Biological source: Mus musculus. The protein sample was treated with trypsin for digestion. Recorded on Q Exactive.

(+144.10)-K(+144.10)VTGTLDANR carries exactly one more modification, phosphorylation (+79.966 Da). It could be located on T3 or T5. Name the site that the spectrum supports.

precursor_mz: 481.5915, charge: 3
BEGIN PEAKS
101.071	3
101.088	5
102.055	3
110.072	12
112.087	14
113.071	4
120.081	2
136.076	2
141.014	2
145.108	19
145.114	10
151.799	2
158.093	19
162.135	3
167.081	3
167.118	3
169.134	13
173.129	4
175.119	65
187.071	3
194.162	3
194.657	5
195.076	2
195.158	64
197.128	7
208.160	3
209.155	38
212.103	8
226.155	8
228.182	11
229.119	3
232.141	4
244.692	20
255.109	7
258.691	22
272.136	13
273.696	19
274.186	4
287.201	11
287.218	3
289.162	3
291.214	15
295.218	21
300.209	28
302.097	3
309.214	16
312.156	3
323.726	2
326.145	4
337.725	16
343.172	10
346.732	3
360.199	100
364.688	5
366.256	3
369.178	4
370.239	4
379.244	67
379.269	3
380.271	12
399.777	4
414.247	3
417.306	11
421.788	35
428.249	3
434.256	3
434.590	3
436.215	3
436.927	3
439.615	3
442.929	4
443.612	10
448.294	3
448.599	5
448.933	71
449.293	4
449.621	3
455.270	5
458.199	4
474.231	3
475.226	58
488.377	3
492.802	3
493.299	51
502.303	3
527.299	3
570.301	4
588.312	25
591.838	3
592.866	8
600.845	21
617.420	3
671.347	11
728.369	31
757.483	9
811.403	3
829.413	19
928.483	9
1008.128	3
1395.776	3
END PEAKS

The site of modification is T5; the peptide is (+144.10)-K(+144.10)VTGT(+79.97)LDANR. Compatible with b3²⁺ at 309.214, b4²⁺ at 337.725 and b3 at 617.420: T5. Not compatible: T3.

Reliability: 0.99
Annotated peaks: 112.087: immonium R-NH3 | 145.108: whole tag | 158.093: y1-NH3 | 175.119: y1 | 187.071: int(DA) | 209.155: b1²⁺ | 229.119: int(LD) | 258.691: b2²⁺ | 272.136: y2-NH3 | 289.162: y2 | 300.209: b3-H2O²⁺ | 309.214: b3²⁺ | 337.725: b4²⁺ | 343.172: y3-NH3 | 360.199: y3 | 364.688: y7-H3PO4²⁺ | 379.244: b5-H3PO4²⁺ | 417.306: b1 | 448.933: precursor-H3PO4³⁺ | 458.199: y4-NH3 | 475.226: y4 | 488.377: a2 | 493.299: b7-H3PO4²⁺ | 570.301: y5-H2O | 588.312: y5 | 617.420: b3 | 671.347: y6-H3PO4 | 728.369: y7-H3PO4 | 757.483: b5-H3PO4 | 829.413: y8-H3PO4 | 928.483: y9-H3PO4